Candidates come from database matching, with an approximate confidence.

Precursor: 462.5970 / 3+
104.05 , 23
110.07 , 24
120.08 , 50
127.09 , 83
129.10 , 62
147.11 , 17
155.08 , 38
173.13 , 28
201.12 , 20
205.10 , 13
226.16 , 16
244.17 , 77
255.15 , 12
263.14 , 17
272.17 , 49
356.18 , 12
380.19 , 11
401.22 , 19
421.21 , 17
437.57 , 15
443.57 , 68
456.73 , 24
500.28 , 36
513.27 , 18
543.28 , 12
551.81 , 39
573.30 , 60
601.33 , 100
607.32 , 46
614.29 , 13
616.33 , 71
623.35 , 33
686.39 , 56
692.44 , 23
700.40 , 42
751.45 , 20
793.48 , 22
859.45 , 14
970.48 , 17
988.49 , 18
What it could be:
#1 KAEPFIVTVEPR (99%)
Modifications: none
Molecular formula: C64H104N16O18
Mass error: -1.6 ppm
Bond coverage: 6 of 11
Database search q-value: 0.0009
Protein match: HTH cro/C1-type domain-containing protein (MMP1275, Q6LXS3)
Position in protein: 107-118
Measured neutral mass: 1384.769 Da
Stretches of unproven order: K1-F5, P11-R12
Fragment assignments:
104.05 , 23 (none)
110.07 , 24 (none)
120.08 , 50 (immonium F)
127.09 , 83 (none)
129.10 , 62 (none)
147.11 , 17 (none)
155.08 , 38 (none)
173.13 , 28 (none)
201.12 , 20 (none)
205.10 , 13 (none)
226.16 , 16 (none)
244.17 , 77 (none)
255.15 , 12 (y2-NH3)
263.14 , 17 (none)
272.17 , 49 (y2)
356.18 , 12 (none)
380.19 , 11 (none)
401.22 , 19 (y3)
421.21 , 17 (none)
437.57 , 15 (none)
443.57 , 68 (none)
456.73 , 24 (none)
500.28 , 36 (y4)
513.27 , 18 (none)
543.28 , 12 (none)
551.81 , 39 (none)
573.30 , 60 (b5)
601.33 , 100 (y5)
607.32 , 46 (none)
614.29 , 13 (none)
616.33 , 71 (none)
623.35 , 33 (none)
686.39 , 56 (b6)
692.44 , 23 (none)
700.40 , 42 (y6)
751.45 , 20 (none)
793.48 , 22 (none)
859.45 , 14 (none)
970.48 , 17 (none)
988.49 , 18 (none)

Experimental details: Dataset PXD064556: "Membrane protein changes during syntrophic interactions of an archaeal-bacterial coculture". Species listed for the study: Nitratidesulfovibrio vulgaris str. Hildenborough and Methanococcus maripaludis S2. Conditions of this sample: treatment: monoculture; material: whole cells; medium: CCMA medium, anaerobic, 37 °C; time: stationary phase. Protein digestion was performed with trypsin. Data were collected with HCD fragmentation on Orbitrap Exploris 480.